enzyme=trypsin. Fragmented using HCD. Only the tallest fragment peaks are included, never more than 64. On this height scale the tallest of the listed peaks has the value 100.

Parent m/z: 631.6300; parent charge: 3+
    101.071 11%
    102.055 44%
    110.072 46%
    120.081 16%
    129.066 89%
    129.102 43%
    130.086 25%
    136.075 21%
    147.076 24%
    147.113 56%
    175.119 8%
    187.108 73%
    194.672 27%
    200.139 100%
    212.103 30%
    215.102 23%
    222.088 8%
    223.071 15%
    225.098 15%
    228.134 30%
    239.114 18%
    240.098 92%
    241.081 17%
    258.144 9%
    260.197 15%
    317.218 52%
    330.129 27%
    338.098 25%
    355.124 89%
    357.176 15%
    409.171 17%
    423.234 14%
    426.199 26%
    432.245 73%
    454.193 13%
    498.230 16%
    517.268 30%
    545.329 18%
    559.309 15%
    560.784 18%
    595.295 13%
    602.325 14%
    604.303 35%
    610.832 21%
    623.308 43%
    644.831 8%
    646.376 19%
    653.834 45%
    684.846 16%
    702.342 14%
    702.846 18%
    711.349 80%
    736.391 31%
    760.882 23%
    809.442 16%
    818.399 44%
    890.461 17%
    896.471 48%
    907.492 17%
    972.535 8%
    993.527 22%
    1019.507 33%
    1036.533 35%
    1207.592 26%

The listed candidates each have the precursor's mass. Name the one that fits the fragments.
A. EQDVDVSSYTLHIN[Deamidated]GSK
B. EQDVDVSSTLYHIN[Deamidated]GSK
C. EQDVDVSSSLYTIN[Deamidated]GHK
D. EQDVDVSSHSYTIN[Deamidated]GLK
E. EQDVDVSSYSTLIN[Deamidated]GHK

D

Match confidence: 90%
Interpreted peaks:
- Q immonium, 101.07
- a1, 102.06
- H immonium, 110.07
- y1-H2O, 129.10
- y1-NH3, 130.09
- Y immonium, 136.08
- y1, 147.11
- int VS, 187.11
- int DV, 215.10
- int SH, 225.10
- b2-H2O, 240.10
- b2-NH3, 241.08
- y2, 260.20
- y3, 317.22
- int DVD, 330.13
- b3-H2O, 355.12
- y4, 432.25
- b4-H2O, 454.19
- y9++, 517.27
- y5, 545.33
- y10++, 560.78
- y11-H2O++, 595.30
- y11++, 604.30
- y12-H2O++, 644.83
- y6, 646.38
- y12++, 653.83
- y13-H2O++, 702.34
- y13-H2O++ isotope, 702.85
- y13++, 711.35
- y14++, 760.88
- y7, 809.44
- y15++, 818.40
- y8, 896.47
- y11, 1207.59